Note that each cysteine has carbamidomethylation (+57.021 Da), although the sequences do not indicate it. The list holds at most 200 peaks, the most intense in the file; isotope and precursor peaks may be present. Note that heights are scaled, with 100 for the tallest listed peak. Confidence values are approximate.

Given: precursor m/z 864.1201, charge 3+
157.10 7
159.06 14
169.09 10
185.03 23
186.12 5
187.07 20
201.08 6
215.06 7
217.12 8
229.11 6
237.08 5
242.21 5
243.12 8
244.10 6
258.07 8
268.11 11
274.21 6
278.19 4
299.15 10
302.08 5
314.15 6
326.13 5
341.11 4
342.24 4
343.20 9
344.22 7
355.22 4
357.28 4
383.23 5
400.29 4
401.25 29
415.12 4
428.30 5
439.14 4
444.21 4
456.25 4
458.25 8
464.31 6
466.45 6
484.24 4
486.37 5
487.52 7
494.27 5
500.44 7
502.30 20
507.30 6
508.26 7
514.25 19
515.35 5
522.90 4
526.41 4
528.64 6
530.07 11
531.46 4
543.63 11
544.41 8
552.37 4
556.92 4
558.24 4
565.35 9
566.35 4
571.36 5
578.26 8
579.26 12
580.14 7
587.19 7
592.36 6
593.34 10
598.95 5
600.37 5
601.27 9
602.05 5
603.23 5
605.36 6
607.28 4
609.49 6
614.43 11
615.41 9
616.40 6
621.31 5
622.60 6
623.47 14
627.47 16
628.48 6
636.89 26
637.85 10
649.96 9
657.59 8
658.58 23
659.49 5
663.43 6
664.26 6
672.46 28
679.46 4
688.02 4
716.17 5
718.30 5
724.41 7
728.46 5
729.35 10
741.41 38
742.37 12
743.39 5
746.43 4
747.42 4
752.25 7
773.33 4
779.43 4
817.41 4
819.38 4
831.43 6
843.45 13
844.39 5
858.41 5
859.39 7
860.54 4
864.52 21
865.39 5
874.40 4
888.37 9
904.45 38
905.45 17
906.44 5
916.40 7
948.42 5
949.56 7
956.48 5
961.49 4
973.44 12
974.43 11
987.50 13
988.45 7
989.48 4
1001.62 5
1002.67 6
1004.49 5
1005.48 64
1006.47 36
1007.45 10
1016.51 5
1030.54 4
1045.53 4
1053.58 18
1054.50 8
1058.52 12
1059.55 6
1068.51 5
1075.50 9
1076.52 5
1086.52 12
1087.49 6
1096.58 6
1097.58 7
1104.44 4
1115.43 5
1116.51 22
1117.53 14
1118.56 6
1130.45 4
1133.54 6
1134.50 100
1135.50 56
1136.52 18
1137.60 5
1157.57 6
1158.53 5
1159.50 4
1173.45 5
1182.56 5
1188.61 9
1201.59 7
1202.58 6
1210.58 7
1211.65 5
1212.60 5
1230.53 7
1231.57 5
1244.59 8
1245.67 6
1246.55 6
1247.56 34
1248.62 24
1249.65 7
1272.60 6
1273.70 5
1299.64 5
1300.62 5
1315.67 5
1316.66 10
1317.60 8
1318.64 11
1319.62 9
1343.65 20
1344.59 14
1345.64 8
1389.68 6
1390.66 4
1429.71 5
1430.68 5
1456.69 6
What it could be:
#1 VSVGIHK[Label:13C(6)15N(2)]EDIDAAIETYNLLSER[Label:13C(6)15N(4)]: very strong
PTMs: a heavy SILAC label on K7 and a heavy SILAC label on R23 | Calculated mass: 2589.3405 Da | Mass error: -0.8 ppm | Bond coverage: 16 of 22 | Taxon: Homo sapiens | Precursor neutral mass: 2589.338 Da
Matched peaks: a2 = 159.06, b2-H2O = 169.09, y1 = 185.03, b2 = 187.07, a3 or y4++ = 258.07, b3-H2O = 268.11, b4 = 343.20, y3 = 401.25, b5 = 456.25, y4 = 514.25, y4 isotope = 515.35, a6 = 565.35, b6 = 593.34, b11++ = 601.27, y5 = 627.47, y5 isotope = 628.48, b12++ = 636.89, b13++ = 672.46, b7 or b14++ = 729.35, y6 = 741.41, y6 isotope = 742.37, y7 = 904.45, y7 isotope = 905.45, b9 = 973.44, y8-H2O = 987.50, y8 = 1005.48, y8 isotope = 1006.47, b10 or b20-H2O++ = 1086.52, y9-H2O = 1116.51, y9 = 1134.50, y9 isotope = 1135.50, b11 = 1201.59, y10 = 1247.56, y10 isotope = 1248.62, b12 = 1272.60, b12 isotope = 1273.70, y11 = 1318.64, y11 isotope = 1319.62, b13 = 1343.65, b13 isotope = 1344.59, y12 = 1389.68, y12 isotope = 1390.66, b14 = 1456.69

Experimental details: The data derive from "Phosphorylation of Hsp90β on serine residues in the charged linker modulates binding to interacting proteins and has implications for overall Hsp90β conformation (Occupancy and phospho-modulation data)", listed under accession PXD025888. Organism(s): Homo sapiens. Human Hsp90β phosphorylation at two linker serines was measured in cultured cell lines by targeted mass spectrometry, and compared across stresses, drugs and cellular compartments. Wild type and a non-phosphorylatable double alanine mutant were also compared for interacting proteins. Instrument: Orbitrap Fusion. MS2 resolution: low (0.5 m/z tolerance).